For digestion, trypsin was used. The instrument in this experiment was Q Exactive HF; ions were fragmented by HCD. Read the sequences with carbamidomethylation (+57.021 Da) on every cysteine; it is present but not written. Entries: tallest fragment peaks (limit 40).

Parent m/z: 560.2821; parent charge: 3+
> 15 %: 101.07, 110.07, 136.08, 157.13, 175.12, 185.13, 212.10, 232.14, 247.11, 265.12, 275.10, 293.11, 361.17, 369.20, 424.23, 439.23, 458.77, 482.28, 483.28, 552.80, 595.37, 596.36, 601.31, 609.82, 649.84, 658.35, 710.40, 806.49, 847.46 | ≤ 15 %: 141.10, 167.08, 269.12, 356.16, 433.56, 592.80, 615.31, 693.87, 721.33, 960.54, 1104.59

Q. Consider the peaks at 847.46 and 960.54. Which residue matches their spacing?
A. The distance between the peaks is 113.08, which fits the residue mass of leucine or isoleucine (L/I), 113.08.

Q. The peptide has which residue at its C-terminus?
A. Arginine [R].

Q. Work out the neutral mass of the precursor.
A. The value is 1677.824 Da, the product of (m/z − 1.00728) and 3.

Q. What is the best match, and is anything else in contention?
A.
- EYAPNGSLHDILHGR (99%)

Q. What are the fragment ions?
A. 175.12 [y(1)], 232.14 [y(2)], 369.20 [y(3)], 482.28 [y(4)], 595.37 [y(5)], 710.40 [y(6)], 847.46 [y(7)], 424.23 [y(7)++], 960.54 [y(8)], 1104.59 [y(10)], 552.80 [y(10)++], 609.82 [y(11)++], 658.35 [y(12)++], 439.23 [y(12)+++], 693.87 [y(13)++], 293.11 [b(2)], 601.31 [y(11)-NH3++], 649.84 [y(12)-NH3++], 275.10 [b(2)-H2O], 265.12 [a(2)], 212.10 [int(PN)], 269.12 [int(PNG)], 356.16 [int(PNGS)], 110.07 [imm H], 136.08 [imm Y]